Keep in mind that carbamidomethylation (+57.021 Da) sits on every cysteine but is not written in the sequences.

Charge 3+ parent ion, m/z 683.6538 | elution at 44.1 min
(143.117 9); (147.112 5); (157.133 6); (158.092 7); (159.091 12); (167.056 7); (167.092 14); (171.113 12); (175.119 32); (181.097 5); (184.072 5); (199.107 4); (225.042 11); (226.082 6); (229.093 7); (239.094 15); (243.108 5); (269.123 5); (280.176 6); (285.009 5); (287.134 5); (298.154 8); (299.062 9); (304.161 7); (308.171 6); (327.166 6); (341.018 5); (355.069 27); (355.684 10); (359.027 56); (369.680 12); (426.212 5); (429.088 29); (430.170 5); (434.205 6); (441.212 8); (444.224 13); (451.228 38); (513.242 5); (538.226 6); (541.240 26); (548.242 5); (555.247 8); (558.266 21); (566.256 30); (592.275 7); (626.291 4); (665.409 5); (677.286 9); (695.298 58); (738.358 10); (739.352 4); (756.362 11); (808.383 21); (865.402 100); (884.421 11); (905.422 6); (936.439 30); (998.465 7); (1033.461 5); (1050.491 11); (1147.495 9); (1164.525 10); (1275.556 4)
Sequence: KWENPTQNNAGLEDFER selected as M+1
Confidence: strong, 90%
Theoretical neutral mass: 2046.9395 Da
Share of listed intensity explained: 71%
From protein: cAMP-dependent protein kinase catalytic subunit beta (PRKACB, P22694)
Residues: 30-46
Matched peaks: 175.119 [y1] | 304.161 [y2] | 451.228 [y3] | 566.256 [y4] | 695.298 [y5] | 808.383 [y6] | 865.402 [y7] | 936.439 [y8] | 1050.491 [y9] | 1164.525 [y10] | 158.092 [b2++] | 444.224 [b3] | 558.266 [b4] | 756.362 [b6] | 884.421 [b7] | 998.465 [b8] | 592.275 [b10++] | 287.134 [y2-NH3] | 434.205 [y3-NH3] | 548.242 [y4-H2O] | 677.286 [y5-H2O] | 1033.461 [y9-NH3] | 1147.495 [y10-NH3] | 1275.556 [y11-NH3] | 298.154 [b2-NH3] | 426.212 [b3-H2O] | 541.240 [b4-NH3] | 738.358 [b6-H2O] | 369.680 [b6-H2O++] | 143.117 [int GL-CO] | 171.113 [int GL] | 181.097 [int PT-H2O] | 199.107 [int PT] | 229.093 [int NN] | 243.108 [int QN] | 327.166 [int PTQ] | 430.170 [int WEN] | 441.212 [int NPTQ] | 555.247 [int PTQNN] | 626.291 [int PTQNNA] | 159.091 [Imm-W]

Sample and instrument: The sample originates from Homo sapiens. Sample details: clinical group: rheumatoid arthritis; material: CD19+ B cells; treatment: tocilizumab; time: 4 months; method: LC-MS/MS Q Exactive. Digested with trypsin. Peptide fragmentation: HCD.